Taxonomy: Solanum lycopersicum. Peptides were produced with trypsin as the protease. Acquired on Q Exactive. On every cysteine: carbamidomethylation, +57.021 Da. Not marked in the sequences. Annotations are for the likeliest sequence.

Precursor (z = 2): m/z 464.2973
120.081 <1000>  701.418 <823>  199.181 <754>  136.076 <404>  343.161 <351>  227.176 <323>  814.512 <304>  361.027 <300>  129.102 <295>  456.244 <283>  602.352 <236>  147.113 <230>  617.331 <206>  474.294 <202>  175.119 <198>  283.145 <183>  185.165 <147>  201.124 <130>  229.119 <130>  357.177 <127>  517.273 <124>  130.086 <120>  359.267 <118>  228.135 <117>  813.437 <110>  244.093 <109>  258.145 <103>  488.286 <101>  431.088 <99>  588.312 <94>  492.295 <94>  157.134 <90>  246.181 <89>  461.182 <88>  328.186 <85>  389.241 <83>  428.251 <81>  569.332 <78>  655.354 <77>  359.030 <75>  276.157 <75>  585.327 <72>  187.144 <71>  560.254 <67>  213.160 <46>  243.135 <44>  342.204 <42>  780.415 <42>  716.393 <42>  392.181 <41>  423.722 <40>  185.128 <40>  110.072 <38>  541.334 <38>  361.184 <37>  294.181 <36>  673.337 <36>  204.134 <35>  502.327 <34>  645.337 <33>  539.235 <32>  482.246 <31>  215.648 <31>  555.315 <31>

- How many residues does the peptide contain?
  8 residues in total.

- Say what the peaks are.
  m/z 129.102: y1-H2O
m/z 130.086: y1-NH3
m/z 147.113: y1
m/z 199.181: a2
m/z 227.176: b2
m/z 246.181: y2
m/z 328.186: int(DLV)
m/z 343.161: int(VQD)
m/z 357.177: int(QDL)
m/z 359.267: y3
m/z 456.244: int(LVQD)
m/z 474.294: y4
m/z 541.334: a5
m/z 569.332: b5
m/z 585.327: y5-NH3
m/z 602.352: y5
m/z 701.418: y6
m/z 814.512: y7

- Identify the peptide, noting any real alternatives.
  ILVQDLVK (99%)

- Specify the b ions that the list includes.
  b2 and b5.

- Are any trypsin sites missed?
  No missed sites.

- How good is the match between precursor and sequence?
  The calculated m/z is 464.2973, so the error is 0.0 ppm.